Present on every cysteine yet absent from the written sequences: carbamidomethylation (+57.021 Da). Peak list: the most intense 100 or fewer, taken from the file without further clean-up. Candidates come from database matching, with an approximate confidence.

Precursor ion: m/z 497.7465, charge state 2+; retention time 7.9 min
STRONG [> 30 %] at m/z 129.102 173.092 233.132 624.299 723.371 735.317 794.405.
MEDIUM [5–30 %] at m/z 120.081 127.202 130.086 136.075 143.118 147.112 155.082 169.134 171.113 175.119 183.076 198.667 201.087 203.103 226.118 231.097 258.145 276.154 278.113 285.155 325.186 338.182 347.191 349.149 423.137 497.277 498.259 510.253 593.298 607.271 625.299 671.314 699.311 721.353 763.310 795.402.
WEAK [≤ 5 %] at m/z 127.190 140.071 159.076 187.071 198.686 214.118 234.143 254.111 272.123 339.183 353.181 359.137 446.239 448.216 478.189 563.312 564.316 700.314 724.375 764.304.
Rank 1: EAAVNYAEK (very strong)
Error: +1.7 ppm
Matched intensity: 58%
Backbone bonds with an ion: 7 of 8
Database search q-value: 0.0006
Species: Stylophora pistillata
Observed mass: 993.478 Da
Order not shown by the fragments: E1-A2
Marked peaks:
y5	624.30
y7	794.41
y6	723.37
a2	173.09
y1-H2O	129.10
y4	510.25
int(AV-CO)	143.12
y3	347.19
b2-H2O	183.08
y1	147.11
int(NY)	278.11
y2-H2O	258.15
y5-NH3	607.27
b2	201.09
y5 M+1	625.30
imm(Y)	136.08
y2	276.15
int(AV)	171.11
int(NYA)	349.15
y1-NH3	130.09
y7 M+1	795.40
int(AVN)	285.16
y6 M+1	724.38
b3-H2O	254.11
b3	272.12
int(NYAE)	478.19
b4-H2O	353.18
int(AVNY)	448.22
int(VN)	214.12

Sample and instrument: Taxonomy: Stylophora pistillata. Experimental condition: material: whole body tissue; treatment: seawater pCO2 ~480 ppm (control); time: 62 days; medium: seawater at 28 C; method: Q Exactive HF, label-free. Peptides were generated by digestion with trypsin. Peptides were fragmented with HCD.